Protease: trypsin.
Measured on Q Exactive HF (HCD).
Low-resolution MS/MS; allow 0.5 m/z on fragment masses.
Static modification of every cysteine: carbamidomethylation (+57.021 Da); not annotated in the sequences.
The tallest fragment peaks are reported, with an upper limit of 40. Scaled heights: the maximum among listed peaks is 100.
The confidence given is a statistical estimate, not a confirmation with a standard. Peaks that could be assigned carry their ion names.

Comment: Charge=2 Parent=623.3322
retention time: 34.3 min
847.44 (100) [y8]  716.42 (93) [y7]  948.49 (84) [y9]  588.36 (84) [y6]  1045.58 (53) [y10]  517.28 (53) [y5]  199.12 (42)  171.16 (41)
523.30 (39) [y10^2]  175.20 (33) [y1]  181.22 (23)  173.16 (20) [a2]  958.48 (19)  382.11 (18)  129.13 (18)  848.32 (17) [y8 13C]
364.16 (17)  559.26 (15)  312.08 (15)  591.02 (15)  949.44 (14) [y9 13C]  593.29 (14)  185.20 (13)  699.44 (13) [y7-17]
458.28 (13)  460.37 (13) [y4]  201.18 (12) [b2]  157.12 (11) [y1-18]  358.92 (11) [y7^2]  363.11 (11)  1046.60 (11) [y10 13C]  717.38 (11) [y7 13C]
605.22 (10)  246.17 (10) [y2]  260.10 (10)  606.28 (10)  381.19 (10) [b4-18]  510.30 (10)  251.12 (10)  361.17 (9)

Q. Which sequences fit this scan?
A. LSPTMQAGTIAR (99%)

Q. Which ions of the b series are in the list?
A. b2.

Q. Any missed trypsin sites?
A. Missed sites: 0.

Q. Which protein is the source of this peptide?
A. Dihydrolipoyllysine-residue acetyltransferase component of pyruvate dehydrogenase complex, mitochondrial (DLAT, P10515), residues 99 to 110.

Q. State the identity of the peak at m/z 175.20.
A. m/z 175.20 is due to y1, that is, the last residue (R), charge 1+.